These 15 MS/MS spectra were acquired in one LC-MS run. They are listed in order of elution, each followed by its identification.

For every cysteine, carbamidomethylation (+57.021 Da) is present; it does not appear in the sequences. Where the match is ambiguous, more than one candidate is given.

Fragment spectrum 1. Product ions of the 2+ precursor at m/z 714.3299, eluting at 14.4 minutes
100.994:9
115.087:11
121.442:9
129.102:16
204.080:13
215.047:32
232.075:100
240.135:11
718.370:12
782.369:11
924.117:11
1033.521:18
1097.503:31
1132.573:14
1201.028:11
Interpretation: ACVDTVDSGKM(ox)TK (prob. 90%)
Theoretical neutral mass: 1426.6432 Da
Intensity explained: 65%
Cleavages seen: 3 of 12
Precursor neutral mass: 1426.645 Da
Annotated peaks: b2 (232.08); y10 (1097.50); y10-CH4SO (1033.52); y1-H2O (129.10); a2 (204.08); y7-CH4SO (718.37); y7 (782.37)

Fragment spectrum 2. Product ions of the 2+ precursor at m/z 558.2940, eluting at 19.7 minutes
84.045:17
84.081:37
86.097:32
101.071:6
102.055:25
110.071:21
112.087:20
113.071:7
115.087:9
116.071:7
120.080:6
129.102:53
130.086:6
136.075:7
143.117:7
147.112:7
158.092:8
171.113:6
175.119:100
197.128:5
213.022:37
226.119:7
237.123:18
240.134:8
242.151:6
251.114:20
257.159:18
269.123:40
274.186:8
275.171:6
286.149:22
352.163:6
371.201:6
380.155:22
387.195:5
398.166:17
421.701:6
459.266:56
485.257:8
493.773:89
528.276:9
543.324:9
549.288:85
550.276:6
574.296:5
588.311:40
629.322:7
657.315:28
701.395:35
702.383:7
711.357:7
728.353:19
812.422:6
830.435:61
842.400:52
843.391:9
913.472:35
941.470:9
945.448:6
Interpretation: ERELEANVR (prob. 99%)
Theoretical neutral mass: 1114.5731 Da
Intensity explained: 70%
Cleavages seen: 8 of 8
Precursor neutral mass: 1114.573 Da
Annotated peaks: y1 (175.12); y8^2 (493.77); precursor-H2O^2 (549.29); y7 (830.44); y4 (459.27); b7 (842.40); y5 (588.31); b2-NH3 (269.12); a8 (913.47); y6 (701.40); imm L/I (86.10); b5 (657.32); a1 (102.06); b2 (286.15); imm R-NH3 (112.09); b6 (728.35); y2-NH3 (257.16); imm E-H2O (84.05); b3-NH3 (398.17); b4 (528.28); b8 (941.47); y1-NH3 (158.09); y2 (274.19); y8-NH3^2 (485.26); a5 (629.32); y3-NH3 (371.20); b7^2 (421.70); y7-H2O (812.42); a3 (387.20)

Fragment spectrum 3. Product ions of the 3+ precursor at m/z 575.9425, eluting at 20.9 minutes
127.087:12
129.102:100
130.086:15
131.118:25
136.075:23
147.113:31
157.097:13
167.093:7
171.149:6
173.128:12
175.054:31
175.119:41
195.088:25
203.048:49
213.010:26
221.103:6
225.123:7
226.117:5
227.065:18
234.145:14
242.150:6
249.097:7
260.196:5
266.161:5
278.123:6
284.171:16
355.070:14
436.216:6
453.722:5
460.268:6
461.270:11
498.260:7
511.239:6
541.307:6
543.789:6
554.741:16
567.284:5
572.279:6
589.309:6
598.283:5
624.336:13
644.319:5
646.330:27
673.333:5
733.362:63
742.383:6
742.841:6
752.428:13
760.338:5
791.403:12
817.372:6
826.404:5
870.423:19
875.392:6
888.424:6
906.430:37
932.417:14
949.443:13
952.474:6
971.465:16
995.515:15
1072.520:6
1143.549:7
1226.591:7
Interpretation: LQGHM(ox)ATTHSGEVWR (prob. 99%)
Theoretical neutral mass: 1724.8053 Da
Intensity explained: 24%
Cleavages seen: 10 of 14
Precursor neutral mass: 1724.806 Da
Annotated peaks: y6 (733.36); y1 (175.12); y5 (646.33); y7 (870.42); y8 (971.47); y11-CH4SO (1226.59); b2-NH3 (225.12); y10 (1143.55); y9 (1072.52); y4 (589.31); y3 (460.27); y13^2 (742.84); y10^2 (572.28); b2 (242.15)

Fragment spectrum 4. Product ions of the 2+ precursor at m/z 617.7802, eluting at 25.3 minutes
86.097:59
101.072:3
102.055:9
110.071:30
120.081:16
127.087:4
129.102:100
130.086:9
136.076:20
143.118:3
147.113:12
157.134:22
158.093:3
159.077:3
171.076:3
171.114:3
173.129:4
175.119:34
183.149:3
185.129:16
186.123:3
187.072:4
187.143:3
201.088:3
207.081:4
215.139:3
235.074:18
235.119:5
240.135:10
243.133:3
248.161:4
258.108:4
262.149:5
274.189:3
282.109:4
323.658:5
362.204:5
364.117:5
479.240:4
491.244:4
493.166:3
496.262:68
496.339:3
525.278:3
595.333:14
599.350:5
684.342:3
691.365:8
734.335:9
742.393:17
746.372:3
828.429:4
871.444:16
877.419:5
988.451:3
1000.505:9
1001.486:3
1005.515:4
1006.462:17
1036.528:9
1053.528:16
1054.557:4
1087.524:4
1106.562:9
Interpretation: M(ox)SEEFVPHSR (prob. 99%)
Theoretical neutral mass: 1233.5448 Da
Intensity explained: 36%
Cleavages seen: 8 of 9
Precursor neutral mass: 1233.546 Da
Annotated peaks: y4 (496.26); y1 (175.12); imm H (110.07); b2 (235.07); y6 (742.39); imm F (120.08); y7 (871.44); y5 (595.33); imm E (102.06); y2 (262.15); b3 (364.12); a2 (207.08); y9 (1087.52); y4-NH3 (479.24); b2-CH4SO (171.08); b4 (493.17); y1-NH3 (158.09)

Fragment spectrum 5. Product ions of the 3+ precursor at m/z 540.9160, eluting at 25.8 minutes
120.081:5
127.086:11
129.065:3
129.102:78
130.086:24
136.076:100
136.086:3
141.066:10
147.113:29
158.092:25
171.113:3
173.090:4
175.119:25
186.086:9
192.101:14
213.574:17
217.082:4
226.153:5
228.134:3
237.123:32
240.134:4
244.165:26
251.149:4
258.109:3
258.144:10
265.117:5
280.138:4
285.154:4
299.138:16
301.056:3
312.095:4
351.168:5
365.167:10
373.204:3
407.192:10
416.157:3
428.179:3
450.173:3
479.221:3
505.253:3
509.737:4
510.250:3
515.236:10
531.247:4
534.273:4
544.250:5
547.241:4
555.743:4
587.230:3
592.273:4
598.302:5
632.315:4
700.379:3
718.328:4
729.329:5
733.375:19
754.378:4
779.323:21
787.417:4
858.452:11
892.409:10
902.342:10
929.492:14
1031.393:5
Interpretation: NAKYDHLGAEDMEK (prob. 90%)
Theoretical neutral mass: 1619.7250 Da
Intensity explained: 52%
Cleavages seen: 6 of 13
Precursor neutral mass: 1619.726 Da
Annotated peaks: imm Y (136.08); y1-H2O (129.10); y1 (147.11); a2 (158.09); y1-NH3 (130.09); y7 (779.32); b6^2 (365.17); y2-H2O (258.14); y8 (892.41); y3 (407.19); y9^2 (515.24); b2 (186.09); internal KYDH (544.25); b6 (729.33); b5 (592.27); y12^2 (718.33); internal GAE (258.11); y12^3 (479.22); internal YDH (416.16)
Apparently also in the isolation window: NAVEAAHAASPGWGKR (3+, m/z 541.28): y1 (175.12); b3 (285.15); y7 (787.42); y8 (858.45); y9 (929.49)

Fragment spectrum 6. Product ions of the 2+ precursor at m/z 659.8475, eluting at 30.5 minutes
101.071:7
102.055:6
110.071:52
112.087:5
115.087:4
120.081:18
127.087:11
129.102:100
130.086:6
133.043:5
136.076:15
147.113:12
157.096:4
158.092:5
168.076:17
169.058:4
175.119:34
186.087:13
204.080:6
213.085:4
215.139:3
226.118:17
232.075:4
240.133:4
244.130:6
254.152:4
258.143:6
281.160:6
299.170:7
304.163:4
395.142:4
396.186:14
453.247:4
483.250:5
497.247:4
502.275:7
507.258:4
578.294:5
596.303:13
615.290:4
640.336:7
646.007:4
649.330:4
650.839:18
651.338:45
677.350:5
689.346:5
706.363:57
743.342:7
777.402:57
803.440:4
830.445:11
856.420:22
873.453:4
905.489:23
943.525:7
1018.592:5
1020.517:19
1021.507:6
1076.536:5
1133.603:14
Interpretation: QGLDKAGFNNVR (prob. 99%)
Theoretical neutral mass: 1317.6789 Da
Intensity explained: 51%
Cleavages seen: 8 of 11
Precursor neutral mass: 1317.680 Da
Annotated peaks: y6 (706.36); y7 (777.40); precursor-NH3^2 (651.34); y1 (175.12); y8 (905.49); y9 (1020.52); precursor-H2O^2 (650.84); imm F (120.08); b2-H2O (168.08); y10 (1133.60); b4-H2O (396.19); b6-NH3 (596.30); b2 (186.09); b3 (299.17); a1 (101.07); y4 (502.28); internal DK (244.13); b3-H2O (281.16); y6-NH3 (689.35); a2 (158.09); imm R-NH3 (112.09); y5 (649.33); y8^2 (453.25); b2-NH3 (169.06)

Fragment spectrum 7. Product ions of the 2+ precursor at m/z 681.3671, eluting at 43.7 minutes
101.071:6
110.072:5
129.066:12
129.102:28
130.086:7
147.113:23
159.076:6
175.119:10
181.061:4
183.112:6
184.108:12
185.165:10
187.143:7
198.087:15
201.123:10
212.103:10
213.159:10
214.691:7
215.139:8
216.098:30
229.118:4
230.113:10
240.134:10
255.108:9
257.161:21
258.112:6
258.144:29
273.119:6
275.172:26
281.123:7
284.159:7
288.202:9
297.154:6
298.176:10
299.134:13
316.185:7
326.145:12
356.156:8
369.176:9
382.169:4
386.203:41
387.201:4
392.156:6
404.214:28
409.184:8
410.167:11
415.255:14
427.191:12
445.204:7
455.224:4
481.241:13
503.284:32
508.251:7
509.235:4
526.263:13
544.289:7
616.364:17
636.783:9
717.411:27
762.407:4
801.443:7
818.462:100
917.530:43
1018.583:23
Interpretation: AGTNTVTTLVEQK (prob. 99%)
Theoretical neutral mass: 1360.7198 Da
Intensity explained: 78%
Cleavages seen: 11 of 12
Precursor neutral mass: 1360.720 Da
Annotated peaks: y7 (818.46); y8 (917.53); y3-H2O (386.20); y4 (503.28); internal TN (216.10); y2-NH3 (258.14); y3 (404.21); y1-H2O (129.10); y6 (717.41); y2 (275.17); y1 (147.11); y9 (1018.58); y2-H2O (257.16); y5 (616.36); internal TN-H2O (198.09); internal VTTL (415.26); b6-H2O (526.26); b5-H2O (427.19); b4-H2O (326.15); b2 (129.07); internal LV (213.16); b3-H2O (212.10); b3 (230.11); internal LV-CO (185.17); internal TV (201.12); internal TTL-H2O (298.18); internal GTN-H2O (255.11); internal TL (215.14); b5 (445.20); y1-NH3 (130.09); internal TTL (316.19); y7-NH3 (801.44); internal TL-CO (187.14); internal TV-H2O (183.11); internal GTN (273.12); a2 (101.07); internal GT (159.08); internal VE (229.12)

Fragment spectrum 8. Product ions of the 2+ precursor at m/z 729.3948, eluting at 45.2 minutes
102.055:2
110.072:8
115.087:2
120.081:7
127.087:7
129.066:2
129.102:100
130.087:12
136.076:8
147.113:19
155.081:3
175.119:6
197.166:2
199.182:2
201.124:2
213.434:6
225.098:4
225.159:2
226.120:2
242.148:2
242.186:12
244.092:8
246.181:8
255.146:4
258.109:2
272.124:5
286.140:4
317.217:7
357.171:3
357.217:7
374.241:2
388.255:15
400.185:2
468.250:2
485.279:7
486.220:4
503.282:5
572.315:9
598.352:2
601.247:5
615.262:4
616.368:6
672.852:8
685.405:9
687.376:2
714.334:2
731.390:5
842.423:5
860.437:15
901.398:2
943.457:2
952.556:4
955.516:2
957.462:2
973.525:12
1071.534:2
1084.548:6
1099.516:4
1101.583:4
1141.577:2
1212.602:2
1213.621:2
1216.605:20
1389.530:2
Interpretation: LKDQIEDIDAAVK (prob. 99%)
Theoretical neutral mass: 1456.7773 Da
Intensity explained: 70%
Cleavages seen: 12 of 12
Precursor neutral mass: 1456.775 Da
Annotated peaks: y1-H2O (129.10); y11 (1216.61); y1 (147.11); y8 (860.44); y4 (388.26); y9 (973.53); b2 (242.19); y1-NH3 (130.09); y2 (246.18); y12^2 (672.85); internal DQ (244.09); b4 (485.28); b3 (357.22); y3 (317.22); y6 (616.37); y10-NH3 (1084.55); b7 (842.42); y5 (503.28); y7 (731.39); y10 (1101.58); internal DQIE (486.22); imm E (102.06); b2-NH3 (225.16); b4-NH3 (468.25); b10 (1141.58); b5 (598.35); internal DAA (258.11); b11 (1212.60); b8 (955.52); internal QI (242.15)

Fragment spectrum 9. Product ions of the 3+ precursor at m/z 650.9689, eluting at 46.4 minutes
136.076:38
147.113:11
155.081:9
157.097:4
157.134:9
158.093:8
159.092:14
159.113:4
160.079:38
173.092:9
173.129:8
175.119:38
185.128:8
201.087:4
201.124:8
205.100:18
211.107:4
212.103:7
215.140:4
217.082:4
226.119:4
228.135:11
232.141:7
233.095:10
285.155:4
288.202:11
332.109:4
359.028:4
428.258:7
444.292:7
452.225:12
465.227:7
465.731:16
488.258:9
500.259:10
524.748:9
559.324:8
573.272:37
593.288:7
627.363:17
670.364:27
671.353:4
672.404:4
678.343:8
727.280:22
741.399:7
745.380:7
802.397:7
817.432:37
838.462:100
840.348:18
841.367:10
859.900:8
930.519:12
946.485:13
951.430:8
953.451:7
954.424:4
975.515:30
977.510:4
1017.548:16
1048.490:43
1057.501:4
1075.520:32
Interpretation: MTDDWNNVHPNPNQLR (prob. 99%)
Theoretical neutral mass: 1949.8802 Da
Intensity explained: 32%
Cleavages seen: 8 of 15
Precursor neutral mass: 1949.885 Da
Annotated peaks: y7 (838.46); y1 (175.12); y8 (975.52); a2 (205.10); y5 (627.36); imm W (159.09); y2 (288.20); b2 (233.10); y8^2 (488.26); y14^2 (859.90); y1-NH3 (158.09); y13^2 (802.40); y6 (741.40); internal TDD (332.11)
Apparently also in the isolation window: VGQSLFGITSHR (2+, m/z 651.35): b2 (157.10); b3 (285.16); y4 (500.26); y6 (670.36); y7 (817.43); y8 (930.52); y9 (1017.55)

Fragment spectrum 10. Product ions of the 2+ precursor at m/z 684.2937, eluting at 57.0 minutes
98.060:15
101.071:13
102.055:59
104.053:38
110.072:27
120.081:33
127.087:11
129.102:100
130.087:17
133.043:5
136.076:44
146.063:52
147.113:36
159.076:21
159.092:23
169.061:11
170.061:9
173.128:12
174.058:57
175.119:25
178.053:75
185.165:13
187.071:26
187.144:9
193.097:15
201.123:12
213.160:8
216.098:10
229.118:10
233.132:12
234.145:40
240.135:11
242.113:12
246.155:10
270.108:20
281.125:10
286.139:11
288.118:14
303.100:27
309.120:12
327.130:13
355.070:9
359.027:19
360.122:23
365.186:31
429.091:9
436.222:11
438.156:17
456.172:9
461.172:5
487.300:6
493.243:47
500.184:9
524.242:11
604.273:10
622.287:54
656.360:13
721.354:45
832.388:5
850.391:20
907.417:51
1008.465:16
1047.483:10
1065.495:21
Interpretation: (ac)-MEGTGEVEGAMSK (prob. 99%)
Theoretical neutral mass: 1366.5745 Da
Intensity explained: 65%
Cleavages seen: 12 of 12
Precursor neutral mass: 1366.573 Da
Annotated peaks: y1-H2O (129.10); imm E (102.06); b1 (174.06); y6 (622.29); a1 (146.06); y9 (907.42); y5 (493.24); y7 (721.35); y2 (234.15); imm M (104.05); y1 (147.11); y3 (365.19); b2 (303.10); internal EG (187.07); b3 (360.12); y11 (1065.50); internal GT (159.08); y8 (850.39); internal EGT-H2O (270.11); y1-NH3 (130.09); y10 (1008.47); internal EGT (288.12); internal EV-CO (201.12); internal GEV (286.14); internal EG-H2O (169.06); y11-H2O^2 (524.24); y4 (436.22); internal EV (229.12); y6-H2O (604.27); internal GTG (216.10); y11-H2O (1047.48); b5-H2O (500.18); y8-H2O (832.39); b4 (461.17)

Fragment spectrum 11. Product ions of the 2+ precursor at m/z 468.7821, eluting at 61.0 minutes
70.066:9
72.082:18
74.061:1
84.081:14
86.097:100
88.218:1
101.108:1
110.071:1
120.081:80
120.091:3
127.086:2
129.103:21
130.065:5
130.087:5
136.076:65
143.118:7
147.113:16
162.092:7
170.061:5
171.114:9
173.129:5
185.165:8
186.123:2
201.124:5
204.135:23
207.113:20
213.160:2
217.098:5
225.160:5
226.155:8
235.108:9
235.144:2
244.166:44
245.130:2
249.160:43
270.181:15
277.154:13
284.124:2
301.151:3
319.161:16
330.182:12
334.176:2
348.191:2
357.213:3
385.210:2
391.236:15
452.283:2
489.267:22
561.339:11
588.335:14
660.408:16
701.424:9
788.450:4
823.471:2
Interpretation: LYVAVFPK (prob. 99%)
Theoretical neutral mass: 935.5480 Da
Intensity explained: 72%
Cleavages seen: 6 of 7
Precursor neutral mass: 935.550 Da
Annotated peaks: imm L/I (86.10); imm F (120.08); imm Y (136.08); y2 (244.17); a2 (249.16); y1-H2O (129.10); imm V (72.08); y6 (660.41); y1 (147.11); y3 (391.24); internal VAV (270.18); imm K-NH3 (84.08); b2 (277.15); y5 (561.34); internal VA (171.11); imm P (70.07); y2-H2O (226.16); internal VA-CO (143.12); y1-NH3 (130.09); y7 (823.47); internal FP (245.13); internal YVA (334.18); imm K (101.11)

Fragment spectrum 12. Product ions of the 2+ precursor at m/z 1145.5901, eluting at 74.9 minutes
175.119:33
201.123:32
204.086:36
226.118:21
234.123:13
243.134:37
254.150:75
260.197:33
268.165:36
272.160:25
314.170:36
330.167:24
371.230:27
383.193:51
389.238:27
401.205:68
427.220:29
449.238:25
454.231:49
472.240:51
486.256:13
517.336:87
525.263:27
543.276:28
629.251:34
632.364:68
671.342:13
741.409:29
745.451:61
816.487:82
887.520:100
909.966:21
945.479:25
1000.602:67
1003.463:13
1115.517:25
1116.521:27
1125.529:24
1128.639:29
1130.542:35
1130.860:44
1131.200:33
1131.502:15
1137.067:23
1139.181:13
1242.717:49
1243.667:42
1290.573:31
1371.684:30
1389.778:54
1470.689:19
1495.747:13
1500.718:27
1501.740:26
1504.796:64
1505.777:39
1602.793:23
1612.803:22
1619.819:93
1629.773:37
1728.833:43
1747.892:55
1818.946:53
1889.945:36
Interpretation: ASLEAAQDDFNQLAALDKEIK (prob. 90%)
Theoretical neutral mass: 2289.1489 Da
Intensity explained: 66%
Cleavages seen: 16 of 20
Precursor neutral mass: 2289.166 Da
Annotated peaks: y8 (887.52); y14 (1619.82); y4 (517.34); y7 (816.49); b3-H2O (254.15); b4 (401.21); y5 (632.36); y9 (1000.60); y13 (1504.80); y6 (745.45); y15 (1747.89); y12 (1389.78); y16 (1818.95); b5 (472.24); b4-H2O (383.19); y11 (1242.72); b5-H2O (454.23); internal LE (243.13); internal LEA (314.17); y17 (1889.95); y2 (260.20); internal SL (201.12); b12 (1290.57); b6 (543.28); b6-H2O (525.26); y3 (389.24); y3-H2O (371.23); b3 (272.16); y17^2 (945.48); internal SLE (330.17); y14-NH3 (1602.79); precursor-NH3^2 (1137.07); y16^2 (909.97); b7 (671.34); internal LDKE (486.26)

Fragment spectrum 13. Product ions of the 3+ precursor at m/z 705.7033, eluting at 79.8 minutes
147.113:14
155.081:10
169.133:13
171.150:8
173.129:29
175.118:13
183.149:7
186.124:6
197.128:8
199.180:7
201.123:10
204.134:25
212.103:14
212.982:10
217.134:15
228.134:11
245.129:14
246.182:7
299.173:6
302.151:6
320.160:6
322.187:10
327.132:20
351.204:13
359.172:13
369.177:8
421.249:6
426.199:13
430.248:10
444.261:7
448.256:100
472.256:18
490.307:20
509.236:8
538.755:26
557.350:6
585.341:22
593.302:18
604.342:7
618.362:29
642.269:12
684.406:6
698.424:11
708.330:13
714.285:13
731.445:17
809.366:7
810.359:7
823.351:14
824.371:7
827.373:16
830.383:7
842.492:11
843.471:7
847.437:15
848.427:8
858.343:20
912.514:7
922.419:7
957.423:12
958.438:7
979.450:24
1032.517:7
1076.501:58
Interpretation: SLPNDVTDSEVVQLGIPFGK (prob. 90%)
Theoretical neutral mass: 2114.0895 Da
Intensity explained: 36%
Cleavages seen: 7 of 19
Precursor neutral mass: 2114.088 Da
Annotated peaks: y4 (448.26); a2 (173.13); y6 (618.36); y2 (204.13); internal PND (327.13); y7 (731.45); y1 (147.11); internal PNDV (426.20); y3 (351.20); internal PNDVTD (642.27); b2 (201.12); y4-H2O (430.25); b5-H2O (509.24); b8-H2O (824.37); internal PFG (302.15); y2-H2O (186.12); internal QLG (299.17)

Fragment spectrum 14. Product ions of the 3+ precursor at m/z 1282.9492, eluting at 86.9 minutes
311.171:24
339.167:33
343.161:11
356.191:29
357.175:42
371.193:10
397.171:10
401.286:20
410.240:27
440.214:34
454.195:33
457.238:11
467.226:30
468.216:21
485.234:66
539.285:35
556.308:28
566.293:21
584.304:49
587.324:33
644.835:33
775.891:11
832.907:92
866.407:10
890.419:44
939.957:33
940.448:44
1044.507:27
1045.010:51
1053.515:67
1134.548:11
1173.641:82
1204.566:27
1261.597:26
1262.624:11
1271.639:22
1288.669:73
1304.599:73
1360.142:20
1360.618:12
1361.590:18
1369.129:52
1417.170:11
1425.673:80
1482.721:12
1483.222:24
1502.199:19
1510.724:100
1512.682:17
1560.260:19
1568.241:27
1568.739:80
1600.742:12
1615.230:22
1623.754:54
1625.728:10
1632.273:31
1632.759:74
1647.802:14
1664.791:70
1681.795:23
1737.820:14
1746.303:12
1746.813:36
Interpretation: GGIQEVQDGIIESNWDQVVDNFDDMNLREELLR (prob. 99%)
Theoretical neutral mass: 3845.8166 Da
Intensity explained: 76%
Cleavages seen: 16 of 32
Precursor neutral mass: 3845.826 Da
Annotated peaks: y25^2 (1510.72); y13^2 (832.91); y9 (1173.64); y23^2 (1425.67); y26^2 13C (1568.74); y21^2 (1304.60); y10 (1288.67); y13 (1664.79); y17^2 (1053.52); b5 (485.23); y27-NH3^2 (1623.75); y22^2 (1369.13); y17-NH3^2 (1045.01); b6 (584.30); y14^2 (890.42); internal QEV (357.18); y29^2 13C (1746.81); y9^2 (587.32); y15^2 (939.96); b4-NH3 (339.17); y10^2 (644.84); y27^2 (1632.27); b5-H2O (467.23); b4 (356.19); a6 (556.31); y26^2 (1568.24); y17-H2O^2 (1044.51); y28^2 (1681.80); y10-NH3 (1271.64); b6-H2O (566.29); y3 (401.29); y22-H2O^2 (1360.14); y25-NH3^2 (1502.20); y29-NH3^2 (1737.82); y29^2 (1746.30); y22-NH3^2 (1360.62); a5 (457.24); internal VQD (343.16); y12^2 (775.89); y23-NH3^2 (1417.17); b9-H2O (866.41); internal IQE (371.19)

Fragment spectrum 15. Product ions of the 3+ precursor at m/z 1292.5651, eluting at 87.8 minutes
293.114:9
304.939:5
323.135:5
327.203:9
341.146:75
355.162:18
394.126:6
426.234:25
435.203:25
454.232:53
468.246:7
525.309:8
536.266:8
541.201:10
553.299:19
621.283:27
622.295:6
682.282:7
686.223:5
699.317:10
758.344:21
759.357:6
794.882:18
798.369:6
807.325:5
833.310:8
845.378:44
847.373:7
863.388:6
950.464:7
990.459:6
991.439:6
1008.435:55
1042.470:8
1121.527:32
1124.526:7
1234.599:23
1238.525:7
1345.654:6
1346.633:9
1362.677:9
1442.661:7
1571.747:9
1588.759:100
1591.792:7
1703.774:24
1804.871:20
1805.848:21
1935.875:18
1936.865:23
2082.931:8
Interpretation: NMPENLVYEYDDFYFMTDPEQLIYSHWCQK (prob. 90%)
Theoretical neutral mass: 3874.6630 Da
Intensity explained: 77%
Cleavages seen: 14 of 29
Precursor neutral mass: 3874.673 Da
Annotated peaks: y12 (1588.76); internal PEN (341.15); y7 (1008.44); internal PENL (454.23); y6 (845.38); y8 (1121.53); y4 (621.28); y3 (435.20); y13 (1703.77); y15 13C (1936.87); y9 (1234.60); y5 (758.34); internal PENLV (553.30); y12^2 (794.88); internal PEQ (355.16); y15 (1935.88); b6 (699.32); y12-NH3 (1571.75); y10 (1362.68); internal NLV (327.20); internal YE (293.11); y16 (2082.93); internal PEQL (468.25); b6-NH3 (682.28); y10-NH3 (1345.65); internal YDD (394.13); b7 (798.37); internal PEN-H2O (323.14)

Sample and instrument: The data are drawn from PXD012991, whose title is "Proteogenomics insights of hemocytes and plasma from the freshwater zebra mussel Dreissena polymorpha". The specimen is from Dreissena polymorpha. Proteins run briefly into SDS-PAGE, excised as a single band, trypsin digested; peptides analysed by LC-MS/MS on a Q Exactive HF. Proteolytic enzyme: trypsin.